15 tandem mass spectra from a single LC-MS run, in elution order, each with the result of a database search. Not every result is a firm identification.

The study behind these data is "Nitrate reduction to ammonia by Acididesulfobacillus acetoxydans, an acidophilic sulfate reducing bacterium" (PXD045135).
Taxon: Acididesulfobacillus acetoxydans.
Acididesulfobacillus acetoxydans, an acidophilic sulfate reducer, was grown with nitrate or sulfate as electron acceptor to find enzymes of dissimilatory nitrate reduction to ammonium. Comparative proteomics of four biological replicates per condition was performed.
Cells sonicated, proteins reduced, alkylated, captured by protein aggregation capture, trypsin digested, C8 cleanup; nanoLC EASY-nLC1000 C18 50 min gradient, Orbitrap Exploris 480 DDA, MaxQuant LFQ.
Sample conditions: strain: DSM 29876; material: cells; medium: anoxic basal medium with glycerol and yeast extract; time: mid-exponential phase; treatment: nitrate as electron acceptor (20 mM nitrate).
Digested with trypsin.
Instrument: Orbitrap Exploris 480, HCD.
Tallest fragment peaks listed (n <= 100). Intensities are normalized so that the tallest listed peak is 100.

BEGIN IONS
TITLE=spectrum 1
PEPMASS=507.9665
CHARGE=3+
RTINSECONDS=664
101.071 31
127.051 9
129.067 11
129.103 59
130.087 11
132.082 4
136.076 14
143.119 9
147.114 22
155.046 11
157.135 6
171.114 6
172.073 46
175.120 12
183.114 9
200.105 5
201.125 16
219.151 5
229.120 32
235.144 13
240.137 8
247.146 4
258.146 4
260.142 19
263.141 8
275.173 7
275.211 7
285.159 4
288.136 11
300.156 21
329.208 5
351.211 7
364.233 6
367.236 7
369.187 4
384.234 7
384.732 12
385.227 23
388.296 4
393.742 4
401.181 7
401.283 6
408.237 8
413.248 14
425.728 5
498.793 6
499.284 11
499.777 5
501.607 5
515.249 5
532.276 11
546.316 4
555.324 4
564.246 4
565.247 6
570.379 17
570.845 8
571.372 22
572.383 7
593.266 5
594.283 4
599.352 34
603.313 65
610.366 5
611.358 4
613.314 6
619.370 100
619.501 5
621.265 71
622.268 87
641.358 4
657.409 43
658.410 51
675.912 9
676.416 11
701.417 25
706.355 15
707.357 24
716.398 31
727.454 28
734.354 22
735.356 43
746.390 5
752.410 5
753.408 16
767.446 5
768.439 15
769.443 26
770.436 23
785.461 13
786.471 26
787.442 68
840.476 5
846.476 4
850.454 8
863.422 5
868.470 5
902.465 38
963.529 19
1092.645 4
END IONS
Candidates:
* GNLPQREPEILKK, probable
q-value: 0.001
Assigned peaks: imm(Q) (101.07), y1-H2O (129.10), y1-NH3 (130.09), y1 (147.11), b2-NH3 (155.05), b2 (172.07), y2 (275.21), b3 (285.16), y3 (388.30), y10+++ (413.25), y9++ (570.85), y10-H2O++ (610.37), y10++ (619.37), y11++ (675.91), y11++ M+1 (676.42)
Likely co-fragmented peptide: LDALAQEGAK (2+, m/z 508.28): b2 (229.12), y3 (275.17), b3 (300.16), y5 (532.28), y6 (603.31), y7 (716.40), y9 (902.47)

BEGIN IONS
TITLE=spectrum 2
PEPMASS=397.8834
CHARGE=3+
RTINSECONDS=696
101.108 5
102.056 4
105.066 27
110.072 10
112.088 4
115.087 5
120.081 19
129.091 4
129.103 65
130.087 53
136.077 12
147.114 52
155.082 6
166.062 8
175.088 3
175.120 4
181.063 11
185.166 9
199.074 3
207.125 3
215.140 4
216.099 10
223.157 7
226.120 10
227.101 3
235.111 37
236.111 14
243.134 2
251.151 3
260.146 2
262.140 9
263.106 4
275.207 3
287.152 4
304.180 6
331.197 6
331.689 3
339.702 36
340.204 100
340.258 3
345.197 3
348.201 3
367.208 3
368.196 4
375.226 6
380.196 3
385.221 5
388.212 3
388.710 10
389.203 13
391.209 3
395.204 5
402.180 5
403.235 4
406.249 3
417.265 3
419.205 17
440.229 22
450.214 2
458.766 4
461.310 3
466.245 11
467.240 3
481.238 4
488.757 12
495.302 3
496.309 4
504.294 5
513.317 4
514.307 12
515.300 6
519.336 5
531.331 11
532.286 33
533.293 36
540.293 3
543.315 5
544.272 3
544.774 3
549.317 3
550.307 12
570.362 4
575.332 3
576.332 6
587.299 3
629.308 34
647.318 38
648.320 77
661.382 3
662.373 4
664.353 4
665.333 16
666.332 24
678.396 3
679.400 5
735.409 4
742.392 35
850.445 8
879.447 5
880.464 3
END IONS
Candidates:
* VLEDSEIMKK, probable
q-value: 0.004
Assigned peaks: imm(K) (101.11), imm(E) (102.06), y1-H2O (129.10), y1-NH3 (130.09), y1 (147.11), a2 (185.17), y2 (275.21), y3 (406.25), y8-H2O++ (481.24), y4 (519.34), y6 (735.41), y7 (850.45)
Likely co-fragmented peptide: SQPHIYAGYR (3+, m/z 397.87): y1 (175.12), b2 (216.10), y3 (395.20), b4 (450.21), y4 (466.25), y5 (629.31), y6 (742.39), y7 (879.45)

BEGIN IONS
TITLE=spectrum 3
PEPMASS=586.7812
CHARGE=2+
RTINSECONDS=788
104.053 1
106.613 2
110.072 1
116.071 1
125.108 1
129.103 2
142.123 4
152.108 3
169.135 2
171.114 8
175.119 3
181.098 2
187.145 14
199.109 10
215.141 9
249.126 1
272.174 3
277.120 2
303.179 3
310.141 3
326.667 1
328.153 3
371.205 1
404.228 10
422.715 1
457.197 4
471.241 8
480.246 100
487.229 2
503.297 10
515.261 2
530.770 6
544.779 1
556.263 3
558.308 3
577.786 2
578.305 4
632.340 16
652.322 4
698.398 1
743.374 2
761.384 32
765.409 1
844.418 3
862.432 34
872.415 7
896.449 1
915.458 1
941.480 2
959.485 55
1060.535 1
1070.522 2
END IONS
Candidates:
* EFMIHNEPR, probable
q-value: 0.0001
Assigned peaks: imm(M) (104.05), imm(H) (110.07), y1 (175.12), a2 (249.13), y2 (272.17), b2 (277.12), y5++ (326.67), y4 (515.26), y5 (652.32), y6 (765.41), y7 (896.45)
Likely co-fragmented peptide: LTPTEEVTGAR (2+, m/z 587.31): b2 (215.14), y3 (303.18), y4 (404.23), y5 (503.30), y6 (632.34), y7 (761.38), y8 (862.43), y9 (959.49), y10 (1060.54)

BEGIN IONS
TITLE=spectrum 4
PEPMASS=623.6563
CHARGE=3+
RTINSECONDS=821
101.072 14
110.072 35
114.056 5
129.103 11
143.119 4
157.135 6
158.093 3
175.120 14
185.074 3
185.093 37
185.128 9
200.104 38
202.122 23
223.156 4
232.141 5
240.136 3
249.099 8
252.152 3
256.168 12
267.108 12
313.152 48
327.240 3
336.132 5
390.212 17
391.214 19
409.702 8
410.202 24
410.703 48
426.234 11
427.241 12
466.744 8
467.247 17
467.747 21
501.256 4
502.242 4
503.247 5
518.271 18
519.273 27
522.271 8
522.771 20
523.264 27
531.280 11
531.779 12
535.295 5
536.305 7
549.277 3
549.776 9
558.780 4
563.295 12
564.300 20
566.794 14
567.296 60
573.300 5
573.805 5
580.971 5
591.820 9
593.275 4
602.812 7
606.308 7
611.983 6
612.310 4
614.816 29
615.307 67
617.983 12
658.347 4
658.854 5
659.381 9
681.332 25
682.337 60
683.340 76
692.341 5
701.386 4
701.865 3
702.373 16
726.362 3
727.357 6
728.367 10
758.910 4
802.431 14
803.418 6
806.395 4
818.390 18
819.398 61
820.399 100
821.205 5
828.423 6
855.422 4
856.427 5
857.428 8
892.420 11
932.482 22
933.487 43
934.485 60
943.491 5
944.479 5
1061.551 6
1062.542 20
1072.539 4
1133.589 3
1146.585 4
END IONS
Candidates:
* EHSLSGLSGGDAVKVEQR, probable
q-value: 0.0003
Assigned peaks: imm(Q) (101.07), imm(H) (110.07), y1-NH3 (158.09), y1 (175.12), b2-H2O (249.10), b2 (267.11), b3-H2O (336.13), y4 (531.28), y11-H2O++ (564.30), y11++ (573.30), y11++ M+1 (573.81), b6-H2O (593.28), precursor-NH3+++ (617.98), y13++ (658.35), y13++ M+1 (658.85), y5 (659.38), y14++ (701.87)

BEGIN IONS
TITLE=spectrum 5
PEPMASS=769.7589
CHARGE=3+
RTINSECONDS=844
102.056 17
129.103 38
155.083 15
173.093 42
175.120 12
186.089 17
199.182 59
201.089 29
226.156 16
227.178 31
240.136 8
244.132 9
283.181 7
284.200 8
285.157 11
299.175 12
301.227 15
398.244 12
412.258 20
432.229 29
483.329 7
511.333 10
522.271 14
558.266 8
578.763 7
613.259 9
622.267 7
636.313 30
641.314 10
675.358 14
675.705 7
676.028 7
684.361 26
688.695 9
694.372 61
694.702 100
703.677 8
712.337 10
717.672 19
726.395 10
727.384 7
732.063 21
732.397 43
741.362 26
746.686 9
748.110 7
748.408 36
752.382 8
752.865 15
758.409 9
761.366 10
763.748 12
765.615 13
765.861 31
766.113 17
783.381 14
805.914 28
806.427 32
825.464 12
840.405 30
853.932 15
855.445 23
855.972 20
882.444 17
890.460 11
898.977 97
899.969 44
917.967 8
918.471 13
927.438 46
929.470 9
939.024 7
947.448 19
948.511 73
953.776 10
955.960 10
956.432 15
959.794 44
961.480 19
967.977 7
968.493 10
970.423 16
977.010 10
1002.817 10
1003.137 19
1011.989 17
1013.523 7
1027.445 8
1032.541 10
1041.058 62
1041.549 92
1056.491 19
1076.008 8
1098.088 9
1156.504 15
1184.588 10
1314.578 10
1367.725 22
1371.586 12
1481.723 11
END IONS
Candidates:
* LLGQVSVDKPSSDRPPKAPGMK, probable
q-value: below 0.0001
Assigned peaks: y1-H2O (129.10), a2 (199.18), b2 (227.18), b3 (284.20), GQV internal (285.16), LGQ internal (299.18), LGQV internal (398.24), b4 (412.26), y4 (432.23), a5 (483.33), b5 (511.33), y13-H2O++ (675.36), y13++ (684.36), y20+++ (694.37), y20+++ M+1 (694.70), y21+++ (732.06), y21+++ M+1 (732.40), y14++ (748.41), precursor-H2O+++ (763.75), y15++ (805.91), y8 (825.46), y16++ (855.45), y17-NH3++ (890.46), y17++ (898.98), y18++ (948.51), y20-NH3++ (1032.54), y20++ (1041.06), y13 (1367.73)
Likely co-fragmented peptide: AEGSGRPAEDGESAGPKPAEKESGFNAFER (4+, m/z 770.11): y1 (175.12), b2 (201.09), y4 (522.27), b6 (558.27), y5 (636.31), y6 (783.38), y7 (840.41), y8 (927.44), b10 (970.42), b11 (1027.45), b15 (1371.59)

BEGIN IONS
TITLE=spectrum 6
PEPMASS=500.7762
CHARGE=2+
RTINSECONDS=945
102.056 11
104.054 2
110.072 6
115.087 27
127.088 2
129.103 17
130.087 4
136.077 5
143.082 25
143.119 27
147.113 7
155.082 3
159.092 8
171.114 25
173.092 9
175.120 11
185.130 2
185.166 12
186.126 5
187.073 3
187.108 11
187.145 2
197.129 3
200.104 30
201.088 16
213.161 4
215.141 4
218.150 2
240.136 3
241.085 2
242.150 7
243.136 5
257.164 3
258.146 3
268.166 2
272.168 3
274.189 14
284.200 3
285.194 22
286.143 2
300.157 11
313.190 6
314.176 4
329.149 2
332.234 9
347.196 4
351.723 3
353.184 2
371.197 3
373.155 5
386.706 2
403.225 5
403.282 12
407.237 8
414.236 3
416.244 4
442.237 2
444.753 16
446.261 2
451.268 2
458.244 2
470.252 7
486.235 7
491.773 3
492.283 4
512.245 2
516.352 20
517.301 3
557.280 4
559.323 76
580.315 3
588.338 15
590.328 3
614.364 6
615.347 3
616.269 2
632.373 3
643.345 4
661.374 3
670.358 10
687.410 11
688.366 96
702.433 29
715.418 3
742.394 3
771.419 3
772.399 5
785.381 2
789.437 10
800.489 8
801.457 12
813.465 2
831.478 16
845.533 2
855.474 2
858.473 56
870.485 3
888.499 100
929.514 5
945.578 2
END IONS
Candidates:
* AAGLEGVEVR, confident
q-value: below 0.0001
Assigned peaks: imm(E) (102.06), a2 (115.09), b2 (143.08), y1 (175.12), b3 (200.10), AGL internal (242.15), y2-NH3 (257.16), y2 (274.19), a4 (285.19), EGV internal (286.14), b4 (313.19), AGLE internal (371.20), a5 (414.24), b5 (442.24), precursor-H2O++ (491.77), y5 (559.32), b7-H2O (580.32), y6-H2O (670.36), y6 (688.37), y7 (801.46), y8 (858.47), y9 (929.51)
Likely co-fragmented peptide: IGEWLAGKK (2+, m/z 501.30): y1 (147.11), b2 (171.11), b3 (300.16), y3 (332.23), b4 (486.24), y5 (516.35), y6 (702.43), y7 (831.48), b8 (855.47), y8 (888.50)

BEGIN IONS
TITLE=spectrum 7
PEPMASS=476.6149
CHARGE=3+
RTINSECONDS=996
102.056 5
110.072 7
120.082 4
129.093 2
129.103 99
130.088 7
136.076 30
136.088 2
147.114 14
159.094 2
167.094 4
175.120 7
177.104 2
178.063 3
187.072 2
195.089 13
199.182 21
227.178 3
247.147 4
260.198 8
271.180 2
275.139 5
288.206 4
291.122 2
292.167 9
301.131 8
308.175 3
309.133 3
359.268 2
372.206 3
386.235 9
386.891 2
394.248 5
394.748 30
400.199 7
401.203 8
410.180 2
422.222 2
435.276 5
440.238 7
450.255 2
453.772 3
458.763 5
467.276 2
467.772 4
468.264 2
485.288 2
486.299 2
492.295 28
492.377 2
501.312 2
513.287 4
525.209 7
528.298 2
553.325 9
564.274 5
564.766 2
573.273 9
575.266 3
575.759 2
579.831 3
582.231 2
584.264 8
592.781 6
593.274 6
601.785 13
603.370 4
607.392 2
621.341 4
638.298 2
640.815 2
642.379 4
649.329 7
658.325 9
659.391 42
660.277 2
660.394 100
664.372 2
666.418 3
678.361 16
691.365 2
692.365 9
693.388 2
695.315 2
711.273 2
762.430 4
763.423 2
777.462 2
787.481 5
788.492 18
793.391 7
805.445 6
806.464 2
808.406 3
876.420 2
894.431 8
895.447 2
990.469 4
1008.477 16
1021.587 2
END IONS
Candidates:
* GIVHGAGGLLLQHR, probable
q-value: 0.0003
Assigned peaks: imm(H) (110.07), y1 (175.12), y11+++ (386.89), y3 (440.24), y4 (553.33), y11++ (579.83), b9 (762.43), y10 (1021.59)
Likely co-fragmented peptide: LIGHNTDGEGFIR (3+, m/z 476.92): b2 (227.18), y2 (288.21), y3 (435.28), y4 (492.30), y5 (621.34), y6 (678.36), y7 (793.39), y8 (894.43), y9 (1008.48)

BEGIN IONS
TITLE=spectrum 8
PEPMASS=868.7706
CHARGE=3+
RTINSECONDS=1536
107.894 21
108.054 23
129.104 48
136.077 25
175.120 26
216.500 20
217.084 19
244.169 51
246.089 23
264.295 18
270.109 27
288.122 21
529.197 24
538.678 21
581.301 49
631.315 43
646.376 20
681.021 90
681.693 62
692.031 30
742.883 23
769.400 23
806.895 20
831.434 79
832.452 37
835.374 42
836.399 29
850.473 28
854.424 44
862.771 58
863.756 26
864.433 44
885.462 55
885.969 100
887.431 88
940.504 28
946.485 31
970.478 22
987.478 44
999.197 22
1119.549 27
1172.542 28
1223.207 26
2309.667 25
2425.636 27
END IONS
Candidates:
* YWVDRDGLRPLTGEDSLPTGNSR, possible
Assigned peaks: imm(Y) (136.08), y1 (175.12), b9++ (581.30), y6 (631.32), y8 (831.43), b6 (835.37), precursor-H2O+++ (862.77), y17++ (885.46), y17++ M+1 (885.97), b15++ (887.43), y21-NH3++ (1119.55)

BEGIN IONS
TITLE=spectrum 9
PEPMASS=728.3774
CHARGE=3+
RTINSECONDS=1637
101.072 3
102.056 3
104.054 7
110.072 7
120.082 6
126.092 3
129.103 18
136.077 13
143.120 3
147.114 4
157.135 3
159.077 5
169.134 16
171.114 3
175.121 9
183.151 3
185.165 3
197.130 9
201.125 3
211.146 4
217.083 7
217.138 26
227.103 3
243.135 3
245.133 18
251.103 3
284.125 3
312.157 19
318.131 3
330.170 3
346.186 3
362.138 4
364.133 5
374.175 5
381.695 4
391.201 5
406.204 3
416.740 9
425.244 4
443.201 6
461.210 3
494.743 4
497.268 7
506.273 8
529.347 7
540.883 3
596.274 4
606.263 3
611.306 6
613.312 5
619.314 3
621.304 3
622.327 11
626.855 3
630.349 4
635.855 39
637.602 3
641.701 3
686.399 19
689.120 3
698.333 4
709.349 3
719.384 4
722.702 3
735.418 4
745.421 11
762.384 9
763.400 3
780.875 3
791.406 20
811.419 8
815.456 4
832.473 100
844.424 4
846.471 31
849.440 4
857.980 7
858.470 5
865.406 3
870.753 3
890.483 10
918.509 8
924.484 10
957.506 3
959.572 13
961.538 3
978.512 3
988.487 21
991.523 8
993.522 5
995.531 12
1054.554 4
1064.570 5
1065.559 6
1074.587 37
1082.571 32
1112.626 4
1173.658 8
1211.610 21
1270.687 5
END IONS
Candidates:
* HPYTQALLSAIPEPQVSGM(+15.99)K, probable
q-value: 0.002
Assigned peaks: imm(Q) (101.07), imm(E) (102.06), imm(M) (104.05), imm(H) (110.07), y1-H2O (129.10), imm(Y) (136.08), y1 (147.11), y7++ (381.70), b7++ (406.20), y9++ (494.74), b9-H2O++ (497.27), b9++ (506.27), y12-H2O++ (621.30), b6 (698.33), precursor-NH3+++ (722.70), y7 (762.38), b7 (811.42), b8 (924.48), y9 (988.49), b9-H2O (993.52), b10-H2O (1064.57), b10-NH3 (1065.56), b10 (1082.57)
Likely co-fragmented peptide: MLESYPIYINGR (2+, m/z 728.38): y1 (175.12), b2 (245.13), y3 (346.19), b3 (374.18), b4 (461.21), y6 (735.42), y7 (832.47), y10 (1211.61)

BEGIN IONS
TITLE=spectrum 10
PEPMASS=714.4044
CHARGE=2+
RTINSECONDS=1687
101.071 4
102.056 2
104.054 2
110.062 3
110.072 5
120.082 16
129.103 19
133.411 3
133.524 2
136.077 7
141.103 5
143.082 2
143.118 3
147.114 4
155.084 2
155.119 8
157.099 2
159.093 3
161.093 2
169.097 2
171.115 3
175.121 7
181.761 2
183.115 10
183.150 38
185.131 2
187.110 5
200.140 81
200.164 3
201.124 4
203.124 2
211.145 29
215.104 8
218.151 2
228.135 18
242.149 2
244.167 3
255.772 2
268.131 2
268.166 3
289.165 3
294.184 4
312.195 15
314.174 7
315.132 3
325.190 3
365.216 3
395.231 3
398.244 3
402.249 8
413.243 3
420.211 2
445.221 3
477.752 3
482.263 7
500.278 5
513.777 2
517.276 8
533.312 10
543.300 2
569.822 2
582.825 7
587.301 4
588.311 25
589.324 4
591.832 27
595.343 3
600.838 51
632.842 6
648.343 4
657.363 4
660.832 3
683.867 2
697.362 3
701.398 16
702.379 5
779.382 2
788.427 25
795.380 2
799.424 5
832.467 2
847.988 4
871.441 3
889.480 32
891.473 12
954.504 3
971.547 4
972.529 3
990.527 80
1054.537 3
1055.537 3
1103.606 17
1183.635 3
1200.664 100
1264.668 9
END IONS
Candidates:
* NIPLTTSIADLNR, confident
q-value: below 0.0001
Assigned peaks: y1 (175.12), SI-H2O internal (183.12), IP-CO internal (183.15), IA internal (185.13), a2 (200.14), SI internal (201.12), IP internal (211.15), b2 (228.14), y2 (289.17), PLT-H2O internal (294.18), PLT internal (312.20), b3 (325.19), y3 (402.25), PLTT internal (413.24), PLTTS internal (500.28), y4 (517.28), y10-H2O++ (543.30), y5 (588.31), y11-H2O++ (591.83), y11++ (600.84), y6 (701.40), y7 (788.43), y8 (889.48), y9-H2O (972.53), y9 (990.53), y10 (1103.61), y11-NH3 (1183.64), y11 (1200.66)
Likely co-fragmented peptide: DVVMVGSSTPLYPEAFKGSR (3+, m/z 714.04): b2 (215.10), b3 (314.17), y8 (891.47), y9 (1054.54), y11 (1264.67)

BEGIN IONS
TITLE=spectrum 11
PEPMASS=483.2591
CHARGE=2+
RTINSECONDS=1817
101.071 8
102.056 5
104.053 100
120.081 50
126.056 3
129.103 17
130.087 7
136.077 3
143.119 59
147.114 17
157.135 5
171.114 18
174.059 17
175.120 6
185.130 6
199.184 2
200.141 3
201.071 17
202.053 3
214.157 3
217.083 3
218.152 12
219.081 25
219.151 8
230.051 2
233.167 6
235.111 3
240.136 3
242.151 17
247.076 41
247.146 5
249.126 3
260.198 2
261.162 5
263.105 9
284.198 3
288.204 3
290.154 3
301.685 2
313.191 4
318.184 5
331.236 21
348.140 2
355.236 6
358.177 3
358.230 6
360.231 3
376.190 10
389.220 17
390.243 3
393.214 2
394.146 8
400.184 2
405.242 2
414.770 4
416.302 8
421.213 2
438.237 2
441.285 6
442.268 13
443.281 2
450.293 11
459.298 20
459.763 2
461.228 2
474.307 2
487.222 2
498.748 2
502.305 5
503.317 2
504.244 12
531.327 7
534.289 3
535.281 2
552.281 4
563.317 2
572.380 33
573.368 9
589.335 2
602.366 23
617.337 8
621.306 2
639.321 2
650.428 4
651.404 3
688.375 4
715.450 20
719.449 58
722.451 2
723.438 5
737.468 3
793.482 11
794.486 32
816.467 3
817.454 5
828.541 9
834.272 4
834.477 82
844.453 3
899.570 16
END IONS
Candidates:
* MDFLQLAK, probable
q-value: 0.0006
Assigned peaks: imm(Q) (101.07), imm(M) (104.05), imm(F) (120.08), y1-H2O (129.10), y1-NH3 (130.09), y1 (147.11), LA-CO internal (157.14), LA internal (185.13), y2-H2O (200.14), LQ-CO internal (214.16), y2 (218.15), a2 (219.08), FL-CO internal (233.17), DF-CO internal (235.11), LQ internal (242.15), b2 (247.08), FL internal (261.16), DF internal (263.11), QLA internal (313.19), y3 (331.24), LQL internal (355.24), y6++ (360.23), DFL internal (376.19), FLQ internal (389.22), b3 (394.15), y4-H2O (441.29), y4-NH3 (442.27), y4 (459.30), FLQL internal (502.31), y5 (572.38), y6 (719.45), y7-H2O (816.47), y7-NH3 (817.45), y7 (834.48)
Likely co-fragmented peptide: QKPTNSEFVALLADKLR (4+, m/z 483.28): y1 (175.12), y2 (288.20), y3 (416.30), y4 (531.33), y5 (602.37), y6 (715.45), y7 (828.54), y8 (899.57)

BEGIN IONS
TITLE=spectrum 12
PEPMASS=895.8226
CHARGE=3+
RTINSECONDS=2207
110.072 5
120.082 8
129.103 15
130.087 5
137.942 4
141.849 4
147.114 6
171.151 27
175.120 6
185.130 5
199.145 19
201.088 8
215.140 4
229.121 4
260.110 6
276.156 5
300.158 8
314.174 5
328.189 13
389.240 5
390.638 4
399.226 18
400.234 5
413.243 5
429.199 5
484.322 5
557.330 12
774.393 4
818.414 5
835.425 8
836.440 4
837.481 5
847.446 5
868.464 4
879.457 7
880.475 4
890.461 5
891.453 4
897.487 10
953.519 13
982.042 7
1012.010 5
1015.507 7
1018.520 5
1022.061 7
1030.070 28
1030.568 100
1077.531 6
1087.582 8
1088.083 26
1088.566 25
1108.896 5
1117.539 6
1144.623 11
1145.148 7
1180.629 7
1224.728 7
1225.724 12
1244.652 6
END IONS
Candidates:
* VVEALDPGTMTYALPRPAVFPALEK, probable
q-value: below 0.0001
Assigned peaks: imm(F) (120.08), y1-H2O (129.10), y1-NH3 (130.09), y1 (147.11), a2 (171.15), b2 (199.15), y2 (276.16), VEA internal (300.16), EAL internal (314.17), b3 (328.19), y3 (389.24), b4 (399.23), VEAL internal (413.24), EALD internal (429.20), y5 (557.33), b17-H2O++ (897.49), y19++ (1030.07), y20++ (1087.58), y11 (1224.73)

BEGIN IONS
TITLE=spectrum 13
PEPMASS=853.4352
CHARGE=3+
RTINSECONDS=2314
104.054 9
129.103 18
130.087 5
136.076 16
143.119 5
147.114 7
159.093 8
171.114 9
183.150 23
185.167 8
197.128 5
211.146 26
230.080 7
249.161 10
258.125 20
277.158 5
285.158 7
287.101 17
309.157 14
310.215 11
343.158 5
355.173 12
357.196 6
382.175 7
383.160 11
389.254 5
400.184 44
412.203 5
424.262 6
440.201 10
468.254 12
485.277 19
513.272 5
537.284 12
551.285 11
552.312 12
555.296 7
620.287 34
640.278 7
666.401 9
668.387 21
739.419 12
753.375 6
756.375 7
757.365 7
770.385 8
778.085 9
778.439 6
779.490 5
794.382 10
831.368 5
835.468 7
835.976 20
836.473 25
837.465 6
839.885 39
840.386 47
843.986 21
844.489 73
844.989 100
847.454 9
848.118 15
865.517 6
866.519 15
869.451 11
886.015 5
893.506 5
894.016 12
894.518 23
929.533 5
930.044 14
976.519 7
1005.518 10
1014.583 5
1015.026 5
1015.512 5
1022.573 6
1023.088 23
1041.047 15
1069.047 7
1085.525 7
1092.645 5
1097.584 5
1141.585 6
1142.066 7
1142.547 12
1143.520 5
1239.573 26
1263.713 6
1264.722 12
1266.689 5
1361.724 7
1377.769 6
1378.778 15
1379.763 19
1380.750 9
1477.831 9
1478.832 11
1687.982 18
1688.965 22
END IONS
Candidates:
* IVPAWSILPPNMPGYQENPSGYK, probable
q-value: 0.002
Assigned peaks: imm(M) (104.05), y1-H2O (129.10), y1-NH3 (130.09), imm(Y) (136.08), y1 (147.11), imm(W) (159.09), a2 (185.17), b3 (310.22), y5 (551.29), y11++ (620.29), y7 (794.38), y15-NH3++ (831.37), y15++ (839.89), y15++ M+1 (840.39), y11 (1239.57)
Likely co-fragmented peptide: IGNDIWAVPIVNGNNLSLLYNKK (3+, m/z 852.48): b2 (171.11), b3 (285.16), y3 (389.25), b4 (400.18), b5 (513.27), b7 (770.39), y7 (865.52), y9 (1092.65), y11 (1263.71)

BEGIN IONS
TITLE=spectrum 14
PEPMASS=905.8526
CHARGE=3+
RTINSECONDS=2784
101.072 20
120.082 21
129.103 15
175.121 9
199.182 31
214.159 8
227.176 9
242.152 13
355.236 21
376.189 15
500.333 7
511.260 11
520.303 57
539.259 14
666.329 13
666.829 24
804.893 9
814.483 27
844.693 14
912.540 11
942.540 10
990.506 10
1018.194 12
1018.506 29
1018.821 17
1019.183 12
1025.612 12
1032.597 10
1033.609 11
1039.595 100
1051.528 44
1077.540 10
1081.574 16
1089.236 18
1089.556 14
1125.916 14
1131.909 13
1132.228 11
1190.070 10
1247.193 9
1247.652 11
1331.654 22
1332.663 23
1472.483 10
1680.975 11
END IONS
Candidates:
* IFDYIGAQKPILGFLPQGVAADLIR, probable
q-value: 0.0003
Assigned peaks: imm(Q) (101.07), imm(F) (120.08), y1 (175.12), b3 (376.19), a4 (511.26), y10++ (520.30), b4 (539.26), y8 (814.48), y9 (942.54), y20++ (1032.60), y10 (1039.60)
Likely co-fragmented peptide: AVALIEETVENNPFISPYLQAQDR (3+, m/z 906.47): b3 (242.15), b4 (355.24), y8 (990.51), y9 (1077.54)

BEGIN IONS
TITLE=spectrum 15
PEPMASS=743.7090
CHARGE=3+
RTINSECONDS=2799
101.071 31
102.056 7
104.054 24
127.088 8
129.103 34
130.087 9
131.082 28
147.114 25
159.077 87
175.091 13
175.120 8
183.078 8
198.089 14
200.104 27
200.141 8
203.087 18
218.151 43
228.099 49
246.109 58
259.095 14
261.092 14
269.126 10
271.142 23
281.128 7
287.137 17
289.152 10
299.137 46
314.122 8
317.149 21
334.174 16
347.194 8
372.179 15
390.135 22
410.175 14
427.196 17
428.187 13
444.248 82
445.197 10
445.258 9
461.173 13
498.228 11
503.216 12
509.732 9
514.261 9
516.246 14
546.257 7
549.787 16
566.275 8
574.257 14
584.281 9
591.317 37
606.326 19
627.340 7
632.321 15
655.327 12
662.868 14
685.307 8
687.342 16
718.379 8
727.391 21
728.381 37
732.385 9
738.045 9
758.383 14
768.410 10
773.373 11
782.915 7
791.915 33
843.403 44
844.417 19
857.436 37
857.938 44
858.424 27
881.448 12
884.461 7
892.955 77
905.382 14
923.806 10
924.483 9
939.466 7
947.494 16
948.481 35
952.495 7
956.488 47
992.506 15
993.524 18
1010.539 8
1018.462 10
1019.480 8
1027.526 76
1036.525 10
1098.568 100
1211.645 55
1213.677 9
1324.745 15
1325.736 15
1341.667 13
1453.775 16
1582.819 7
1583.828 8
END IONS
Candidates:
* TGSAQAMEELLAALDHFPEAK, confident
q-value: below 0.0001
Assigned peaks: imm(Q) (101.07), imm(E) (102.06), imm(M) (104.05), y1-H2O (129.10), y1-NH3 (130.09), a2 (131.08), y1 (147.11), b2 (159.08), AM-CO internal (175.09), AQ internal (200.10), y2-H2O (200.14), AM internal (203.09), y2 (218.15), b3-H2O (228.10), b3 (246.11), EE internal (259.10), ME internal (261.09), SAQ-H2O internal (269.13), AQA internal (271.14), SAQ internal (287.14), a4 (289.15), b4-H2O (299.14), b4 (317.15), y3 (347.19), EEL internal (372.18), MEE internal (390.14), b5-H2O (427.20), y4 (444.25), AMEE internal (461.17), b6-H2O (498.23), y9++ (514.26), b6 (516.25), y10++ (549.79), y5 (591.32), y11++ (606.33), y12++ (662.87), y13-H2O++ (718.38), y13++ (727.39), y6 (728.38), y14-H2O++ (782.92), y14++ (791.92), y7 (843.40), y15++ (857.44), y15++ M+1 (857.94), y16++ (892.96), b9 (905.38), y8-NH3 (939.47), y17-NH3++ (948.48), y8 (956.49), y18++ (992.51), b10 (1018.46), y9 (1027.53), y10 (1098.57), y11 (1211.65), y12 (1324.75), y13 (1453.78), y14 (1582.82), y14 M+1 (1583.83)